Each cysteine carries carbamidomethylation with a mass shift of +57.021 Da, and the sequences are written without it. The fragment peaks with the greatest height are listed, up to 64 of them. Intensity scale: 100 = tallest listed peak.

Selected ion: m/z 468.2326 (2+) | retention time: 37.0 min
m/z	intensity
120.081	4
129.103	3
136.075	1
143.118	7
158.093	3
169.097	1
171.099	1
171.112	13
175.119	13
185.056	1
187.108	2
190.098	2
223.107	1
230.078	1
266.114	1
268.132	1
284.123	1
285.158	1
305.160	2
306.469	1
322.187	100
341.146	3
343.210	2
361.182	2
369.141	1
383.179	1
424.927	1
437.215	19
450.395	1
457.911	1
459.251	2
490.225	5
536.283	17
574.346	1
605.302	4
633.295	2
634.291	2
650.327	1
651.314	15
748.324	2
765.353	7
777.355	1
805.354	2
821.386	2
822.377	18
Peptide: LGNN(+0.98)VDFR
Conf.: high, 95%
Lower-ranked matches: -
Formula: C40H62N12O14 | Monoisotopic mass: 934.4508 Da | Precursor mass error: -0.2 ppm | Matched intensity: 84% | Bond coverage: 7 of 7 | Protein's organism: Homo sapiens
Fragment matches:
120.081	4	imm. F
129.103	3	?
136.075	1	?
143.118	7	a2
158.093	3	y1-NH3
169.097	1	?
171.099	1	?
171.112	13	b2
175.119	13	y1
185.056	1	?
187.108	2	?
190.098	2	?
223.107	1	?
230.078	1	internal NN(+0.98)
266.114	1	?
268.132	1	b3-NH3
284.123	1	?
285.158	1	b3
305.160	2	y2-NH3
306.469	1	?
322.187	100	y2
341.146	3	?
343.210	2	?
361.182	2	?
369.141	1	?
383.179	1	y6++
424.927	1	?
437.215	19	y3
450.395	1	?
457.911	1	?
459.251	2	?
490.225	5	?
536.283	17	y4
574.346	1	?
605.302	4	?
633.295	2	y5-H2O
634.291	2	y5-NH3
650.327	1	?
651.314	15	y5
748.324	2	y6-NH3
765.353	7	y6
777.355	1	?
805.354	2	y7-NH3
821.386	2	?
822.377	18	y7

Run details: Origin (species): Homo sapiens. The protease used was trypsin. Fragmentation by HCD.